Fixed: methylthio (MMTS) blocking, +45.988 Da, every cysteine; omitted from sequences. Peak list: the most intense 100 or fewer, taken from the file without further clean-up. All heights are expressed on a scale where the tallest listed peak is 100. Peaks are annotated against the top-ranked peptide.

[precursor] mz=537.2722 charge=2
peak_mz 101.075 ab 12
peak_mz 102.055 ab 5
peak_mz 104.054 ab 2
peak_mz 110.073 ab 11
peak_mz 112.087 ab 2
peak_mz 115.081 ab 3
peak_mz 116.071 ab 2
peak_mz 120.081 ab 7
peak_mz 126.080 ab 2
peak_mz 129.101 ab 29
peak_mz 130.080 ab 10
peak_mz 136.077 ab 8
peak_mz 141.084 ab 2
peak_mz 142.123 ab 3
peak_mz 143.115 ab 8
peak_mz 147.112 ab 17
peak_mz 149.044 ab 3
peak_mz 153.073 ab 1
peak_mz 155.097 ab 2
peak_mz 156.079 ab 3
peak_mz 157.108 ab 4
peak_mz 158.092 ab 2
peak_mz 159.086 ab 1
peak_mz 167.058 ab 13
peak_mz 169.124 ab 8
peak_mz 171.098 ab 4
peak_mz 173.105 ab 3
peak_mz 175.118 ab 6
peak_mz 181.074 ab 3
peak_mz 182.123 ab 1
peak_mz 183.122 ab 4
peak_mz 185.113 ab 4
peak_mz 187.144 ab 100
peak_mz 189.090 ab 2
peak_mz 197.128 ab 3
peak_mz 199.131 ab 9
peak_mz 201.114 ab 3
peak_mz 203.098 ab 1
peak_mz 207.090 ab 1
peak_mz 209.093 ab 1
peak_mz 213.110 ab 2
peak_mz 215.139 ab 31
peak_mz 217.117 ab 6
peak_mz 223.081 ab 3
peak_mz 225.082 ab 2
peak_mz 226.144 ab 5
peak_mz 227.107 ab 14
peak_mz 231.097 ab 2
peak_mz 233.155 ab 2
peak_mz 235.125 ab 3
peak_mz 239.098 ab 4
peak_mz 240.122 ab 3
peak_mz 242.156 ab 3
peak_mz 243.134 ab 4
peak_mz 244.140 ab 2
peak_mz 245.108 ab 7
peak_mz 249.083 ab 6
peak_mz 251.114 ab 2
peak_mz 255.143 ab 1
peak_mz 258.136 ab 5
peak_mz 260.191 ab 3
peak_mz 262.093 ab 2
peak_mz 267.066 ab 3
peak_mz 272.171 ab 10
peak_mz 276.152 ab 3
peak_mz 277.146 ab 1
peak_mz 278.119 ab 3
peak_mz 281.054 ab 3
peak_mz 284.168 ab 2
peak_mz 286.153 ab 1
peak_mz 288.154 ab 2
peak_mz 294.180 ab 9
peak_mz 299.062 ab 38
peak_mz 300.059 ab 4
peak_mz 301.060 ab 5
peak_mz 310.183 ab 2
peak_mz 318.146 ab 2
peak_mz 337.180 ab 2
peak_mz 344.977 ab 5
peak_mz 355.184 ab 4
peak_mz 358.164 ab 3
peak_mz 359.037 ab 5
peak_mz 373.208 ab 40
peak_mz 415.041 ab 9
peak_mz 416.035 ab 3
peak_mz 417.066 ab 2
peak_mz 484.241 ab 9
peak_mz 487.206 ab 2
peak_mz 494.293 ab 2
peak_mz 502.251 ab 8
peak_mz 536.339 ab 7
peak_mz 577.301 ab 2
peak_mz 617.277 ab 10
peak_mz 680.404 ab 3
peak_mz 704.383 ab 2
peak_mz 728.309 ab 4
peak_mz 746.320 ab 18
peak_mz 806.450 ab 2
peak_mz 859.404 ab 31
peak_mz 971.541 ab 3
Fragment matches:
102.055: immonium E
129.101: y1-H2O
147.112: y1
187.144: a2
197.128: b2-H2O
215.139: b2
243.134: internal IE
276.152: y2
373.208: y3
484.241: y4-H2O
487.206: internal IEDE
502.251: y4
617.277: y5
728.309: y6-H2O
746.320: y6
859.404: y7
Leading candidate: TLIEDEPEK - 0.99
PTMs: none
Calculated mass: 1072.5288 Da
Cleavages seen: 7 of 8
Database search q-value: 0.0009
Neutral mass: 1072.530 Da

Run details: Derived from Solanum tuberosum. Sample conditions: material: tuber tissue. The digestion used trypsin. MS used: Q Exactive.